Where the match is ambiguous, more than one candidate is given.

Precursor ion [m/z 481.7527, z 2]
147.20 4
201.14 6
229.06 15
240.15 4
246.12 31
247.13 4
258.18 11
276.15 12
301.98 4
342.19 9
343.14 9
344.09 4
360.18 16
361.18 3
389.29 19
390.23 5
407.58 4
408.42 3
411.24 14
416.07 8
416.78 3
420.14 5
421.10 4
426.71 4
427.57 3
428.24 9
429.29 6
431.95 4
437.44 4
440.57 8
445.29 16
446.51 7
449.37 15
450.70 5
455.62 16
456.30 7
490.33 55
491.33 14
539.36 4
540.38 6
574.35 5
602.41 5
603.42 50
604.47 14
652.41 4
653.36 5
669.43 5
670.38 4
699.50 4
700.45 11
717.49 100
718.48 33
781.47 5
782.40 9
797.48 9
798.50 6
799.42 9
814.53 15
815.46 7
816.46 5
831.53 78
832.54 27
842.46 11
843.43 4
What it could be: {"MNNLTLEK": "99%"}
PTMs: none | Molecular formula: C40H71N11O14S | Calculated mass: 961.4903 Da | Mass error: +0.6 ppm | Cleavages seen: 7 of 7 | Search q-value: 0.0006
Peak labels:
147.20 4 y(1)
201.14 6 ?
229.06 15 b(2)-17
240.15 4 ?
246.12 31 b(2)
247.13 4 ?
258.18 11 y(2)-18
276.15 12 y(2)
301.98 4 ?
342.19 9 b(3)-18
343.14 9 b(3)-17
344.09 4 ?
360.18 16 b(3)
361.18 3 b(3)+i
389.29 19 y(3)
390.23 5 y(3)+i
407.58 4 ?
408.42 3 ?
411.24 14 ?
416.07 8 ?
416.78 3 ?
420.14 5 ?
421.10 4 ?
426.71 4 ?
427.57 3 ?
428.24 9 ?
429.29 6 ?
431.95 4 ?
437.44 4 ?
440.57 8 ?
445.29 16 a(4)
446.51 7 ?
449.37 15 ?
450.70 5 ?
455.62 16 ?
456.30 7 b(4)-17
490.33 55 y(4)
491.33 14 y(4)+i
539.36 4 ?
540.38 6 ?
574.35 5 b(5)
602.41 5 ?
603.42 50 y(5)
604.47 14 y(5)+i
652.41 4 ?
653.36 5 ?
669.43 5 b(6)-18
670.38 4 ?
699.50 4 y(6)-18
700.45 11 y(6)-17
717.49 100 y(6)
718.48 33 y(6)+i
781.47 5 ?
782.40 9 ?
797.48 9 ?
798.50 6 ?
799.42 9 b(7)-17
814.53 15 y(7)-17
815.46 7 y(7)-17+i
816.46 5 b(7)
831.53 78 y(7)
832.54 27 y(7)+i
842.46 11 ?
843.43 4 ?

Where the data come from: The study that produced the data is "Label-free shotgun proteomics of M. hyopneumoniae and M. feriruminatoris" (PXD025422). The study's record names Mesomycoplasma hyopneumoniae 232 and Mycoplasma feriruminatoris. Sample details: strain: 232; material: cells; medium: Hayflick medium without glucose with 0.5% sodium pyruvate; time: 48 h growth. The digestion used trypsin. Mass spectrometer: LTQ Orbitrap Velos. Fragmentation method: CID. Expect fragment mass errors of up to 0.5 m/z.